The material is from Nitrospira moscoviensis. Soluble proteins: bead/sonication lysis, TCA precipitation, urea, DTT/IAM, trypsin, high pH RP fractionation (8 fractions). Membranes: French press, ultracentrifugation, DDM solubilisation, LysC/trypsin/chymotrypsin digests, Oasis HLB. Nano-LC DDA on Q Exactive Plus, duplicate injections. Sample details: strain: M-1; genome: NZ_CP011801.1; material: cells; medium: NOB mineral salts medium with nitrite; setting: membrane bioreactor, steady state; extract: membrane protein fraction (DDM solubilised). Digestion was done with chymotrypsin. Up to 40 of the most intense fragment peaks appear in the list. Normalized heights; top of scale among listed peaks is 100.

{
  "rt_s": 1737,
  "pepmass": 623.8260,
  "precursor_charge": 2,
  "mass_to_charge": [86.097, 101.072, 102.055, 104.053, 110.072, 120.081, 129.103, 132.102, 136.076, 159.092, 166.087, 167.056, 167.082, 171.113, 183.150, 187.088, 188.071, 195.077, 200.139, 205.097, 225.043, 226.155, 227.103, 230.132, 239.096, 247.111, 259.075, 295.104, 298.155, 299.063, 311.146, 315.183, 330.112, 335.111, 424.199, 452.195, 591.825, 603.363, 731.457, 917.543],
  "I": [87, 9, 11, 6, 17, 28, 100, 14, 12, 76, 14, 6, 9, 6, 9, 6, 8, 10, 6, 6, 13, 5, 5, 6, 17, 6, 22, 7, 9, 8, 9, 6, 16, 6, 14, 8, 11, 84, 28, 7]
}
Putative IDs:
1. (pyro)-QM(ox)AWKPRLAF	high
Monoisotopic mass: 1245.6328 Da | Precursor error: +3.7 ppm | Intensity explained: 57% | Cleavages seen: 5 of 9 | Protein: Alginate export domain-containing protein (NITMOv2_4425, A0A0K2GIM6) | Location: 403-412
Annotated peaks: y1+ (166.087); y5+ (603.363); y6+ (731.457); y7+ (917.543); b2+ (259.075); b3+ (330.112); b2-CH4SO+ (195.077); b4-CH4SO+ (452.195); precursor-CH4SO++ (591.825); int KP (226.155); int WK (315.183); Imm-L/I (86.097); Imm-Q (101.072); Imm-M (104.053); Imm-F (120.081); Imm-W (159.092)